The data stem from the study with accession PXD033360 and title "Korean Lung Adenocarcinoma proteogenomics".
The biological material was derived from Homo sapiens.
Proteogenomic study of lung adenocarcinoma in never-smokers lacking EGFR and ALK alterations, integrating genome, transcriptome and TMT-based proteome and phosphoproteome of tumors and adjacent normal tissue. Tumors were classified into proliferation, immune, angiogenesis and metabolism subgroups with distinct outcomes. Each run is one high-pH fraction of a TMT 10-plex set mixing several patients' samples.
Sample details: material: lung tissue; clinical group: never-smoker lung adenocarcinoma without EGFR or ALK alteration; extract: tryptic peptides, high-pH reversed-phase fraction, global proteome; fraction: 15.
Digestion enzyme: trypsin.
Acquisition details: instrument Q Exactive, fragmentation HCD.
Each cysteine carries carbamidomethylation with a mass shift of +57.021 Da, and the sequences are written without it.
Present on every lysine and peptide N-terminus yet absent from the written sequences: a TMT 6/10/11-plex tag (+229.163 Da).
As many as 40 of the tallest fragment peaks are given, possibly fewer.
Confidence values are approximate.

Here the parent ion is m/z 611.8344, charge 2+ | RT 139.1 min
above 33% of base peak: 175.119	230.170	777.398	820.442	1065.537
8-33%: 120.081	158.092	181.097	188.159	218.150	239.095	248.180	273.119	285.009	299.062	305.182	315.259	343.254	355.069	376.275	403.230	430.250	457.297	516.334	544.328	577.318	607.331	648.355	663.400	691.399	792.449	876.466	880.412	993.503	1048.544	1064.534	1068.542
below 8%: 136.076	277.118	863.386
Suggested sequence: INSFELDR
ID confidence: 99%
Modifications: only the fixed ones
Chemical formula: C51[13C]4H88N13[15N]O17
Precursor mass error: -1.1 ppm
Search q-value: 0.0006
Taxon: Homo sapiens
Measured neutral mass: 1221.654 Da
Marked peaks:
175.119	y1
403.230	y3
880.412	y7
343.254	b1
457.297	b2
544.328	b3
691.399	b4
820.442	b5
1048.544	b7
158.092	y1-17
273.119	y2-17
863.386	y7-17
315.259	a1
516.334	a3
663.400	a4
792.449	a5
277.118	internal-FE
120.081	F immonium
230.170	intact tag